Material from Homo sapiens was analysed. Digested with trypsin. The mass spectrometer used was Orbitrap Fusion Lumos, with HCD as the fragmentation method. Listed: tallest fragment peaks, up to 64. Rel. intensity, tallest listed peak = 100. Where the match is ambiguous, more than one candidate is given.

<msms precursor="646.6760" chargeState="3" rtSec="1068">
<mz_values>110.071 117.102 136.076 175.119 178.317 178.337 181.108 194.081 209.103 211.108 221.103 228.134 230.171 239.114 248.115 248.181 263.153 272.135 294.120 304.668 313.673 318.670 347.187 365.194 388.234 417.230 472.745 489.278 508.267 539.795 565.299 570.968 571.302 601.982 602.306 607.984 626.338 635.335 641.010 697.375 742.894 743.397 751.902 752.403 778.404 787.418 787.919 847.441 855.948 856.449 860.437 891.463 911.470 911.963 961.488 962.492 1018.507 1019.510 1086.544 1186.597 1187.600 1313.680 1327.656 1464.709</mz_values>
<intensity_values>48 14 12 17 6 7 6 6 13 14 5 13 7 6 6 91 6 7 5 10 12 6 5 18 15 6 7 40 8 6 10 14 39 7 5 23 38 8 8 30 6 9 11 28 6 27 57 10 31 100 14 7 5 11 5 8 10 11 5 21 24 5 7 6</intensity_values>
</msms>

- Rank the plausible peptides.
  #1 [TMT6plex]-VQHASPAGTYAHTVNR (very strong, 99%)

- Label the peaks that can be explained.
  110.07 H immonium; 136.08 Y immonium; 175.12 y1; 230.17 tag ion; 272.14 y2-17; 304.67 y5-18^2+; 313.67 y5^2+; 388.23 y3; 489.28 y4; 539.80 b9^2+; 626.34 y5; 697.38 y6; 860.44 y7; 961.49 y8; 1018.51 y9; 1019.51 y9 M+1; 1186.60 y11; 1187.60 y11 M+1; 1464.71 y14-17

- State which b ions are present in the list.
  b9.

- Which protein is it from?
  Alkaline phosphatase, placental type (ALPP, P05187), residues 173 to 188; it is shared, with other genes numbering 1.

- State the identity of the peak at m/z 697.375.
  The signal at m/z 697.375 is annotated y6: the last 6 residues (AHTVNR), charge 1+.